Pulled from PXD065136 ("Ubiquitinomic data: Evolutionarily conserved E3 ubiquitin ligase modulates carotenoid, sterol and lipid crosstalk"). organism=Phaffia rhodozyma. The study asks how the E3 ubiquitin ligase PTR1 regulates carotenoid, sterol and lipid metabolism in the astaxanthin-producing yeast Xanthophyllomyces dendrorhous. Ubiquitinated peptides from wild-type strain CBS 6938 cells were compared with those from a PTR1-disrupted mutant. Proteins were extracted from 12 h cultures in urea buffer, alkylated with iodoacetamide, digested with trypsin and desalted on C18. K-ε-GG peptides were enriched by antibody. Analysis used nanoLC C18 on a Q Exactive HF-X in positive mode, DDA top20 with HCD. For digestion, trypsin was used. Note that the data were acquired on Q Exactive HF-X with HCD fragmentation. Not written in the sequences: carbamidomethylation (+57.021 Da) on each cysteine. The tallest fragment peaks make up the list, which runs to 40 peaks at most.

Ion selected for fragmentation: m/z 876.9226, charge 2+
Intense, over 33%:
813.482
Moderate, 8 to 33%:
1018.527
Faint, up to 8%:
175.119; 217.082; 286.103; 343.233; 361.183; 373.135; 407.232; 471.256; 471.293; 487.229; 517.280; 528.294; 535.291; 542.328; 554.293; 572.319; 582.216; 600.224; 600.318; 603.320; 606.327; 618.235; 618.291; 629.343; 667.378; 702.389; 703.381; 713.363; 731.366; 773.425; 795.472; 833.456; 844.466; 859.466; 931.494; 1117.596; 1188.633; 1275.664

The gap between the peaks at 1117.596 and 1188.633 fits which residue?
The distance between the peaks is 71.037, which fits the residue mass of alanine (A), 71.037.

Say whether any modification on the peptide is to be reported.
Yep: a diglycine remnant of ubiquitin on K14.

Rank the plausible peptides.
DTSSSSAVSSAAVK(+114.04)ADR (firm)

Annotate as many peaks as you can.
175.12 -> y1, 217.08 -> b2, 286.10 -> b3-H2O, 361.18 -> y3, 373.14 -> b4-H2O, 603.32 -> y4, 618.24 -> b7-H2O, 702.39 -> y5, 773.43 -> y6, 844.47 -> y7, 931.49 -> y8, 1018.53 -> y9, 1117.60 -> y10, 1188.63 -> y11, 1275.66 -> y12

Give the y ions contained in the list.
y1, y3, y4, y5, y6, y7, y8, y9, y10, y11 and y12.

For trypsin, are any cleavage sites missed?
No site was missed.

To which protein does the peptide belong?
ATP-citrate synthase (ACL1, A0A0K0NLA0), residues 260 to 276 (other genes whose proteins hold it: 1).

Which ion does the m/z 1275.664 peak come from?
For m/z 1275.664, the assignment is y12: the last 12 residues (SAVSSAAVKADR), charge 1+.